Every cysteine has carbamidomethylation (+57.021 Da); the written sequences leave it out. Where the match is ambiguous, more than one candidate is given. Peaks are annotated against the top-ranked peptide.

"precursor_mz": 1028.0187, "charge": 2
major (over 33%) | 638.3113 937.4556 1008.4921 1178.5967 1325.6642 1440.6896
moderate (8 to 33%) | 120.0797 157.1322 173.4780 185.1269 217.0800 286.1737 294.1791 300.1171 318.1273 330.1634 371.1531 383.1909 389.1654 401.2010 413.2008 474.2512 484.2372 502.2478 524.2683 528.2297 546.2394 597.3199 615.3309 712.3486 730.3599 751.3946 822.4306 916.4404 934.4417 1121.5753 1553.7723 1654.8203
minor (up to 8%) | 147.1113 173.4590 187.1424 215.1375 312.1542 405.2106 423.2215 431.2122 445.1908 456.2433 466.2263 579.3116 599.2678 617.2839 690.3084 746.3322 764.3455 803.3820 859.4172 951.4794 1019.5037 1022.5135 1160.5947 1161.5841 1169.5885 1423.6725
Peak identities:
- immonium F, 120.0797
- y1+, 147.1113
- a2+, 157.1322
- b2+, 185.1269
- internal TL-CO, 187.1424
- internal TL, 215.1375
- internal TD, 217.0800
- b3+, 286.1737
- y2+, 294.1791
- internal TDT-H2O, 300.1171
- internal DTL-H2O, 312.1542
- internal TDT, 318.1273
- internal DTL, 330.1634
- b4-H2O+, 383.1909
- internal ATDT, 389.1654
- b4+, 401.2010
- y3-H2O+, 405.2106
- y3+, 423.2215
- internal TDTL, 431.2122
- internal DTLD, 445.1908
- a5+, 474.2512
- b5-H2O+, 484.2372
- b5+, 502.2478
- y4+, 524.2683
- b6-H2O+, 597.3199
- b6+, 615.3309
- y5+, 638.3113
- b7-H2O+, 712.3486
- b7+, 730.3599
- y6+, 751.3946
- y7+, 822.4306
- b8-H2O+, 859.4172
- b9-H2O+, 916.4404
- b9+, 934.4417
- y8+, 937.4556
- y9+, 1008.4921
- precursor-NH3++, 1019.5037
- y10+, 1121.5753
- y11-H2O+, 1160.5947
- y11+, 1178.5967
- y12+, 1325.6642
- y13-NH3+, 1423.6725
- y13+, 1440.6896
- y14+, 1553.7723
- y15+, 1654.8203
Peptide matches:
  LATDTLDFGLADAINTEFK (confidence 0.99)
PTMs: none; Chemical formula: C92H143N21O32; Precursor error: +1.0 ppm; Precursor neutral mass: 2054.023 Da

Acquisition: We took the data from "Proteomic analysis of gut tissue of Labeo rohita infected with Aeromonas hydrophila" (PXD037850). Sample: Labeo rohita. Sample conditions: material: intestine tissue; treatment: vehicle (PBS injection); time: 48 hours post infection. enzyme=trypsin. The instrument was Orbitrap Fusion, and the fragmentation method was HCD.